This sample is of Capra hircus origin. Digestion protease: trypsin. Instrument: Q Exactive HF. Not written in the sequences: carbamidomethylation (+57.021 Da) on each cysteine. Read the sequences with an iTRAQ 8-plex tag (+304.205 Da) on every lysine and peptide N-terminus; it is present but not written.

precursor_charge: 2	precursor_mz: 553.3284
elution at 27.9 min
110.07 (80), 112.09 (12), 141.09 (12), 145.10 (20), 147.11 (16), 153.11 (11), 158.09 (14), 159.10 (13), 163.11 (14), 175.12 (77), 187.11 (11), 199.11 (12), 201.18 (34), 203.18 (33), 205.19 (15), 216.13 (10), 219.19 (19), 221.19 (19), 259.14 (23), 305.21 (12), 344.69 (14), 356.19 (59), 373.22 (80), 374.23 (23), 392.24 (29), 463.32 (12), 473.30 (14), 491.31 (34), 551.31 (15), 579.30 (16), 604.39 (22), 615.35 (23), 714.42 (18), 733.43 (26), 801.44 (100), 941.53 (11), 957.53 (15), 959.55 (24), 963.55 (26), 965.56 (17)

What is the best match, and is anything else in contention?
SVLEPTR (prob. 0.95)

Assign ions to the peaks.
112.09	imm. R-NH3
158.09	y1-NH3
175.12	y1
199.11	PT internal
259.14	y2-NH3
305.21	intact tag
356.19	y3-NH3
373.22	y3
392.24	b1
463.32	a2
473.30	b2-H2O
491.31	b2
604.39	b3
615.35	y5
714.42	y6
733.43	b4

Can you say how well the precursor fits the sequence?
Against the calculated m/z of 553.3296, the error is -2.1 ppm.

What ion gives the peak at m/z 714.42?
Ion y6 is the peak at m/z 714.42: the last 6 residues (VLEPTR), charge 1+.

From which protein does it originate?
Methyltransferase-like protein 9 (A0A8C2S4Z5), residues 553 to 559 (not unique: other genes encoding it, 5).